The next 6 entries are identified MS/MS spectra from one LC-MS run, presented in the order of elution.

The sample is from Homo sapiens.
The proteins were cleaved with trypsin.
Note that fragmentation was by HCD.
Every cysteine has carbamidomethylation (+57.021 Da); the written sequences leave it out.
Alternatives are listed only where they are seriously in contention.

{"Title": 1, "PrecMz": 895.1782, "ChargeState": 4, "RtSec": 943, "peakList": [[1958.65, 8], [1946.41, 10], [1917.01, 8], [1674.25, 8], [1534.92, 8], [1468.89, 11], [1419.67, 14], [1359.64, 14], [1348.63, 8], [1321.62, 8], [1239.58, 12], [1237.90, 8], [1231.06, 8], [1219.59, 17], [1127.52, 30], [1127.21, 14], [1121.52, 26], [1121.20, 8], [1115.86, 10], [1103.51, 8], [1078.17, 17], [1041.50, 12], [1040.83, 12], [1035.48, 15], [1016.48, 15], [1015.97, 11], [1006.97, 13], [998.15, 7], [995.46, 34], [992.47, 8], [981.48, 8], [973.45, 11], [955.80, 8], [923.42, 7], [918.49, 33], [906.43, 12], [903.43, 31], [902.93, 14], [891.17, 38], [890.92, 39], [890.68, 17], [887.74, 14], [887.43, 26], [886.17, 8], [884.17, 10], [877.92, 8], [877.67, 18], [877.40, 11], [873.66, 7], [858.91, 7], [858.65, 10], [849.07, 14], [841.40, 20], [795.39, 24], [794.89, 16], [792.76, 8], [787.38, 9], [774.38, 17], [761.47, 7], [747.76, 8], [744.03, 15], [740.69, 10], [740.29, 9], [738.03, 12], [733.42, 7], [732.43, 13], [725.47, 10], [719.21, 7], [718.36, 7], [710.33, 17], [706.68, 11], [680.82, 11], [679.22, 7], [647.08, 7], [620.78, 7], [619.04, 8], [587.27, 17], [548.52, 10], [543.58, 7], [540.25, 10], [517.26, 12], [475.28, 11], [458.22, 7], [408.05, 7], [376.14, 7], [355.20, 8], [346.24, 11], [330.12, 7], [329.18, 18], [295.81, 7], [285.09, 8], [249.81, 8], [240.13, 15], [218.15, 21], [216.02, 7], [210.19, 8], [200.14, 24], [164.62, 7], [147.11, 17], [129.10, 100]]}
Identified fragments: y1 = 147.11 | y2 = 218.15 | y3 = 346.24 | y4 = 475.28 | y6 = 732.43 | y8 = 918.49 | y9^2 = 517.26 | y11 = 1219.59 | y12 = 1348.63 | y13 = 1419.67 | y13^2 = 710.33 | y14^2 = 774.38 | y16^2 = 887.43 | y18^2 = 995.46 | y19^3 = 706.68 | y27^3 = 1040.83 | b2 = 200.14 | b3 = 329.18 | b4 = 458.22 | b5 = 587.27 | b8 = 973.45 | b11 = 1359.64 | b13^2 = 794.89 | b15^2 = 902.93 | b17^2 = 1015.97 | b19^3 = 744.03 | b22^3 = 849.07 | b24^3 = 906.43 | b28^3 = 1078.17 | y1-H2O = 129.10 | y9-NH3 = 1016.48 | b17-H2O^2 = 1006.97 | b23-H2O^2 = 1321.62 | prec-H2O^4 = 890.68 | prec-NH3^4 = 890.92 | int PEK = 355.20 | b13^2 iso1 = 795.39 | prec-NH3^4 iso1 = 891.17
Candidate sequences:
1) AKEEEKEEKEETKSEPEKAEGEDGEKEEKAK (0.99)
Molecular formula: C147H241N39O64
Theoretical neutral mass: 3576.6803 Da
Protein match: Ryanodine receptor 2 (RYR2, Q92736)
Protein's organism: Homo sapiens
Measured neutral mass: 3576.684 Da

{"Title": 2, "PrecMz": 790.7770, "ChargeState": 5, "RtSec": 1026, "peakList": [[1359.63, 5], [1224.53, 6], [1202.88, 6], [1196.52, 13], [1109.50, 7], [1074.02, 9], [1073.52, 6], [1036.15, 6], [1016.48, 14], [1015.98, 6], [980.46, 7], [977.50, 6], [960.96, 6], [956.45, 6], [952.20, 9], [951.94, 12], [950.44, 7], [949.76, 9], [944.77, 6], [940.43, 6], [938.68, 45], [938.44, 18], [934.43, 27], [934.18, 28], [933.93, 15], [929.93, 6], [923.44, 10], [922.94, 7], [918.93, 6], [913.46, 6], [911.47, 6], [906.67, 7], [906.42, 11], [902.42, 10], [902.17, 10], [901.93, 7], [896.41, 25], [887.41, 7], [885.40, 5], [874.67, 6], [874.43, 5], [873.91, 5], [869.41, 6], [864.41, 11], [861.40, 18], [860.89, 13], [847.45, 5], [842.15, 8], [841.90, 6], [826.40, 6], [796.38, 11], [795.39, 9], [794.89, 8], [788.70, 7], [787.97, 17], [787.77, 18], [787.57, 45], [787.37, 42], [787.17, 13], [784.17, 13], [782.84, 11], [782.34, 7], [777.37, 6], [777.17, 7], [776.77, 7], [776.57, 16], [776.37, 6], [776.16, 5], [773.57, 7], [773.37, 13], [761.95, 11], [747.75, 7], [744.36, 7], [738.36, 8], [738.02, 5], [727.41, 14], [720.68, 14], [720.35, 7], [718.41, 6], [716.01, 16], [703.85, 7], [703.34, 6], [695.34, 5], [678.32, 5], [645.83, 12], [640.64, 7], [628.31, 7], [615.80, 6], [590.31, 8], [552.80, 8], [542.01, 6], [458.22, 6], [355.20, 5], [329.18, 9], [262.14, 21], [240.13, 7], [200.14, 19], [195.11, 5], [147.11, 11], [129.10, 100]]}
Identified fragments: y1 = 147.11 | y2 = 262.14 | y5 = 590.31 | y6 = 718.41 | y7 = 847.45 | y9^2 = 552.80 | y11^2 = 645.83 | y12^2 = 703.34 | y14^2 = 796.38 | y15^2 = 860.89 | y16^2 = 896.41 | y17^3 = 640.64 | y19^2 = 1073.52 | y19^3 = 716.01 | y23^3 = 864.41 | y25^3 = 950.44 | y27^3 = 1036.15 | y33^5 = 776.57 | b2 = 200.14 | b3 = 329.18 | b4 = 458.22 | b10^2 = 615.80 | b11 = 1359.63 | b13^2 = 794.89 | b17^2 = 1015.98 | b18^3 = 720.35 | b23^3 = 887.41 | b24^3 = 906.42 | y1-H2O = 129.10 | y17-NH3^2 = 951.94 | y18-NH3^2 = 1016.48 | b7-H2O = 826.40 | prec-H2O^5 = 787.17 | prec-NH3^5 = 787.37 | int PEK = 355.20 | y12^2 iso1 = 703.85 | b18^3 iso1 = 720.68 | y33^5 iso1 = 776.77 | prec-NH3^5 iso1 = 787.57 | prec-NH3^5 iso2 = 787.77 | prec-NH3^5 iso3 = 787.97 | b13^2 iso1 = 795.39 | y15^2 iso1 = 861.40 | y19^2 iso1 = 1074.02
Candidate sequences:
1) AKEEEKEEKEETKSEPEKAEGEDGEKEEKAKEDK (0.99)
Molecular formula: C162H265N43O71
Theoretical neutral mass: 3948.8448 Da
Protein match: Ryanodine receptor 2 (RYR2, Q92736)
Protein's organism: Homo sapiens
Measured neutral mass: 3948.849 Da

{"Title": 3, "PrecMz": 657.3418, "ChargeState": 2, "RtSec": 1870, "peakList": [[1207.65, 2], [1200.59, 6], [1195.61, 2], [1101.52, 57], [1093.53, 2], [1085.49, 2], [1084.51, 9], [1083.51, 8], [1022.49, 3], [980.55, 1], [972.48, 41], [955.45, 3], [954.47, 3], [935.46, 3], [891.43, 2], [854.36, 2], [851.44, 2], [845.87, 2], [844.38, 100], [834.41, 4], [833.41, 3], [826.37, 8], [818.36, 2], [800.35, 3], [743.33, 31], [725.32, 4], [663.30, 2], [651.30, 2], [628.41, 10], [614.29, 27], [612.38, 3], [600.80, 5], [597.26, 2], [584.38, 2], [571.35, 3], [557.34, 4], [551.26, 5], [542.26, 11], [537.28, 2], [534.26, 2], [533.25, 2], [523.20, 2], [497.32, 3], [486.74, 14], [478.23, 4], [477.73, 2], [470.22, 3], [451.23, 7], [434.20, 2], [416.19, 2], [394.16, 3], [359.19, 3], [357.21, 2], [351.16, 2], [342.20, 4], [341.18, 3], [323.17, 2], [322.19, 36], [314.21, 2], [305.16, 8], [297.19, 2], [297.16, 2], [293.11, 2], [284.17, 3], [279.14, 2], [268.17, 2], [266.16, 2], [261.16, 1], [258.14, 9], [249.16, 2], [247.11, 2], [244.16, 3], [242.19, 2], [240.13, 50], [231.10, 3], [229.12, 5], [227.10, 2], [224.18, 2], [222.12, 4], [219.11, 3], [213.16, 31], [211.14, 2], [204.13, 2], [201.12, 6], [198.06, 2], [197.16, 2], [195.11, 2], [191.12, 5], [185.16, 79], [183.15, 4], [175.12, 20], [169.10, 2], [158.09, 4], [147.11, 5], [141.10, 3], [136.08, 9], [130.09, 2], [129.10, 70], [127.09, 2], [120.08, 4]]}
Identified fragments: y1 = 175.12 | y2 = 322.19 | y3 = 451.23 | y4 = 614.29 | y5 = 743.33 | y6 = 844.38 | y7 = 972.48 | y7^2 = 486.74 | y8 = 1101.52 | y8^2 = 551.26 | y9 = 1200.59 | y9^2 = 600.80 | b2 = 213.16 | b3 = 342.20 | b5 = 571.35 | y1-NH3 = 158.09 | y2-NH3 = 305.16 | y3-NH3 = 434.20 | y4-NH3 = 597.26 | y5-H2O = 725.32 | y6-H2O = 826.37 | y7-H2O = 954.47 | y7-NH3 = 955.45 | y7-H2O^2 = 477.73 | y7-NH3^2 = 478.23 | y8-H2O = 1083.51 | y8-H2O^2 = 542.26 | a2 = 185.16 | a3 = 314.21 | int VE-CO = 201.12 | int VE = 229.12 | int TE = 231.10 | int EK-H2O = 240.13 | int EK = 258.14 | int EY = 293.11 | int EKT-H2O = 341.18 | int VEK = 357.21 | int EKT = 359.19 | int TEY = 394.16 | int TEYE = 523.20 | Imm-F = 120.08 | Imm-Y = 136.08 | y8-H2O iso1 = 1084.51
Candidate sequences:
1) LVEKTEYEFR (0.99)
Molecular formula: C60H92N14O19
Theoretical neutral mass: 1312.6663 Da
Protein match: Titin (TTN, Q8WZ42)
Protein's organism: Homo sapiens
Measured neutral mass: 1312.669 Da

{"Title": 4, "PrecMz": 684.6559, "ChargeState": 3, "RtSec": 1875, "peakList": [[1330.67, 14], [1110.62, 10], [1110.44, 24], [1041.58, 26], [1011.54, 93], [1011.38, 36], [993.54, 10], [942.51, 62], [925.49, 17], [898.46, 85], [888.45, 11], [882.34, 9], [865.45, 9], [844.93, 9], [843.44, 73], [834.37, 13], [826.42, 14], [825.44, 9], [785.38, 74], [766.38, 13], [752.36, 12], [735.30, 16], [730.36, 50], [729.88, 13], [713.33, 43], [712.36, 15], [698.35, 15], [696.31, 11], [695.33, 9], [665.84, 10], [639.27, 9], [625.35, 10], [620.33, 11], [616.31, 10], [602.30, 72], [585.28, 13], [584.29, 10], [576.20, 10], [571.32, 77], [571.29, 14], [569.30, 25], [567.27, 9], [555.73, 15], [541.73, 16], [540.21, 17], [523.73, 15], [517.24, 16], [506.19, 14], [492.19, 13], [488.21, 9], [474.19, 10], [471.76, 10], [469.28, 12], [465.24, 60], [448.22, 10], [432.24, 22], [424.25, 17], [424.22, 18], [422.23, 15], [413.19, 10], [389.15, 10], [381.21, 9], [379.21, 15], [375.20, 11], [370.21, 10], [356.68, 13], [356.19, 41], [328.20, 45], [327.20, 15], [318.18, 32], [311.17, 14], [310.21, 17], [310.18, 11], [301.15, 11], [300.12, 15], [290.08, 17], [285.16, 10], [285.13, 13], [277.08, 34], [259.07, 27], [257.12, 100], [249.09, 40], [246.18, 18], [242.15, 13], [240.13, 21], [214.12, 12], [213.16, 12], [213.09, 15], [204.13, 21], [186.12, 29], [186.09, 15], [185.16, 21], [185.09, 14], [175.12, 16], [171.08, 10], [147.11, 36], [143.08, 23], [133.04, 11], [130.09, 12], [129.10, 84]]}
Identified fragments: y1 = 147.11 | y2 = 204.13 | y3 = 318.18 | y4 = 465.24 | y5 = 602.30 | y6 = 730.36 | y7 = 843.44 | y7^2 = 422.23 | y8 = 942.51 | y8^2 = 471.76 | y9 = 1041.58 | y11 = 1330.67 | y11^2 = 665.84 | y12^2 = 729.88 | y14^2 = 844.93 | y15^2 = 888.45 | b2 = 277.08 | b7 = 882.34 | b8 = 1011.38 | b8^2 = 506.19 | b9 = 1110.44 | b9^2 = 555.73 | y1-H2O = 129.10 | y1-NH3 = 130.09 | y2-H2O = 186.12 | y3-NH3 = 301.15 | y4-NH3 = 448.22 | y5-NH3 = 585.28 | y6-NH3 = 713.33 | y7-NH3 = 826.42 | y8-NH3 = 925.49 | b2-CH4SO = 213.09 | b2-H2O = 259.07 | b3-CH4SO = 300.12 | b5-H2O = 576.20 | a2 = 249.09 | int IQH = 379.21 | int CEV = 389.15 | int QHF = 413.19 | int CEVV = 488.21 | int KCEV = 517.24 | Imm-C(cam) = 133.04
Candidate sequences:
1) M(ox)ESTEKCEVVIQHFNGK (0.99)
Molecular formula: C86H138N24O30S2
Theoretical neutral mass: 2050.9452 Da
Protein match: RNA-binding motif, single-stranded-interacting protein 3 (RBMS3, Q6XE24)
Protein's organism: Homo sapiens
Measured neutral mass: 2050.946 Da

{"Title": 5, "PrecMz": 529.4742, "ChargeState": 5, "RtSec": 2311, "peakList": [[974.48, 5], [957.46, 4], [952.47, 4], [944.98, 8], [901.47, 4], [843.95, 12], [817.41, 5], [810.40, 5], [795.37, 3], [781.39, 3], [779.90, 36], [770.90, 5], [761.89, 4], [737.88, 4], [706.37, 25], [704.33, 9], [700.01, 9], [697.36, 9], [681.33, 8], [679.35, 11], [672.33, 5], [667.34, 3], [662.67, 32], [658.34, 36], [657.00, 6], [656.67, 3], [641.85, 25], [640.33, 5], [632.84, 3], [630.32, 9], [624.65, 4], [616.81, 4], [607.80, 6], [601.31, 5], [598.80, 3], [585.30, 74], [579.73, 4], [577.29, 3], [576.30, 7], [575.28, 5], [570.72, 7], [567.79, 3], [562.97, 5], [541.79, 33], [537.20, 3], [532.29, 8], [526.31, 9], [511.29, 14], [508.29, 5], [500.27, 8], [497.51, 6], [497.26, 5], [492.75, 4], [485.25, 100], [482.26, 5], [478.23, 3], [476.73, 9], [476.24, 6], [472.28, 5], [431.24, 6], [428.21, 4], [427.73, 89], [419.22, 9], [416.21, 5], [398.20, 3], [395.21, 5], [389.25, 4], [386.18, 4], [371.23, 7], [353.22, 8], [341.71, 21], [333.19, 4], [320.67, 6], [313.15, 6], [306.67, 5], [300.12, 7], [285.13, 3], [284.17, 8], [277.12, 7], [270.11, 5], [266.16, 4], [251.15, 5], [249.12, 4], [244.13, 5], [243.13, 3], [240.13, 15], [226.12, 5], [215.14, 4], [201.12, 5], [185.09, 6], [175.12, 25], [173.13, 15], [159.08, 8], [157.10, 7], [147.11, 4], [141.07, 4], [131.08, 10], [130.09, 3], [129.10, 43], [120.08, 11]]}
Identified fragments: y1 = 175.12 | y3 = 389.25 | y4 = 526.31 | y5^2 = 341.71 | y7^2 = 427.73 | y8^2 = 485.25 | y9^2 = 541.79 | y10^2 = 585.30 | y11^2 = 641.85 | y12^2 = 706.37 | y13^2 = 779.90 | y14^2 = 843.95 | y14^3 = 562.97 | y15^3 = 601.31 | y16^2 = 944.98 | y16^3 = 630.32 | y17^3 = 662.67 | b2 = 159.08 | b4 = 416.21 | b6 = 658.34 | b11^2 = 616.81 | b12^2 = 681.33 | b13^2 = 737.88 | b14^2 = 781.39 | y5-NH3^2 = 333.19 | y7-NH3^2 = 419.22 | y8-H2O^2 = 476.24 | y8-NH3^2 = 476.73 | y10-H2O^2 = 576.30 | y11-H2O^2 = 632.84 | y12-H2O^2 = 697.36 | y13-H2O^2 = 770.90 | b2-H2O = 141.07 | b3-H2O = 270.11 | b4-H2O = 398.20 | b5-H2O = 511.29 | b6-H2O = 640.33 | b6-H2O^2 = 320.67 | b11-H2O^2 = 607.80 | b12-H2O^2 = 672.33 | a2 = 131.08 | int PS-CO = 157.10 | int IS-CO = 173.13 | int PS = 185.09 | int IS = 201.12 | int TL = 215.14 | int LE = 243.13 | int DK = 244.13 | int FE-CO = 249.12 | int FE = 277.12 | int PSD = 300.12 | int EKL-H2O = 353.22 | int EKL = 371.23 | int PSDK = 428.21 | int TEKL = 472.28 | int SDKF = 478.23 | int EKLE = 500.27 | int PSDKF = 575.28 | int PSDKFE = 704.33 | Imm-F = 120.08
Candidate sequences:
1) GTEKLEPSDKFEISIDGDRHTLR (0.99)
Molecular formula: C113H183N33O40
Theoretical neutral mass: 2642.3300 Da
Protein match: Titin (TTN, Q8WZ42)
Protein's organism: Homo sapiens
Measured neutral mass: 2642.335 Da

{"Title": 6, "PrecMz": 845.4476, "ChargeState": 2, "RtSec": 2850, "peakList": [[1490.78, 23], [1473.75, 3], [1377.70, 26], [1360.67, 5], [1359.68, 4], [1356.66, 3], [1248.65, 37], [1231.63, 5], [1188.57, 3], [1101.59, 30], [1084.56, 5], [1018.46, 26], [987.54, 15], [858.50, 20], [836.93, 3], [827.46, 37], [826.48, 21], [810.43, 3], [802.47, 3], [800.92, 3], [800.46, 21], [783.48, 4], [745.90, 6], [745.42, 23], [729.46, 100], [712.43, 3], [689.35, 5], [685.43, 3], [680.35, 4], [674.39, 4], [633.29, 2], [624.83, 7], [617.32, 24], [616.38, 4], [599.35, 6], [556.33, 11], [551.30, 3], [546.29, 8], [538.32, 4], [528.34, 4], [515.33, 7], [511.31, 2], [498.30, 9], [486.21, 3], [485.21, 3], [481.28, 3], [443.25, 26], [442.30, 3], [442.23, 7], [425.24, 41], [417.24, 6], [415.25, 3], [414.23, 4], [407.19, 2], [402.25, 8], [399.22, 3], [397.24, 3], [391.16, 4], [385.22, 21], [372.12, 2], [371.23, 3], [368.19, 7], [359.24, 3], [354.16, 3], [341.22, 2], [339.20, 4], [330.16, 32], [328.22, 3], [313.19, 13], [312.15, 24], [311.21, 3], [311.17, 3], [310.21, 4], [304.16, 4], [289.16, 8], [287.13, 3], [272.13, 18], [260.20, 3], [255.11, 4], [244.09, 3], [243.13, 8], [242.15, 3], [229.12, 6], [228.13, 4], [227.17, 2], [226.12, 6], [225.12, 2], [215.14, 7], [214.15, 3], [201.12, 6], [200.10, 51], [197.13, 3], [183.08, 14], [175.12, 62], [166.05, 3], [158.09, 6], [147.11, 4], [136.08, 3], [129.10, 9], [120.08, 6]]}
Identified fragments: y1 = 175.12 | y2 = 304.16 | y3 = 417.24 | y4 = 546.29 | y5 = 617.32 | y6 = 745.42 | y7 = 858.50 | y8 = 987.54 | y9 = 1101.59 | y9^2 = 551.30 | y10 = 1248.65 | y10^2 = 624.83 | y11 = 1377.70 | y11^2 = 689.35 | y12 = 1490.78 | y12^2 = 745.90 | b2 = 200.10 | b3 = 313.19 | b4 = 442.23 | y1-NH3 = 158.09 | y2-NH3 = 287.13 | y9-NH3 = 1084.56 | y10-NH3 = 1231.63 | y11-H2O = 1359.68 | y11-NH3 = 1360.67 | y11-H2O^2 = 680.35 | y12-NH3 = 1473.75 | y13-H2O^2 = 800.92 | b2-NH3 = 183.08 | a4 = 414.23 | prec-NH3^2 = 836.93 | int QL-CO = 214.15 | int LE-CO = 215.14 | int LE-H2O = 225.12 | int QL = 242.15 | int LE = 243.13 | int NQ(deam) = 244.09 | int Q(deam)IK = 371.23 | int EFN = 391.16 | Imm-F = 120.08
Candidate sequences:
1) AQLEFNQ(deam)IKAEIER (0.99)
Molecular formula: C74H120N20O25
Theoretical neutral mass: 1688.8733 Da
Measured neutral mass: 1688.881 Da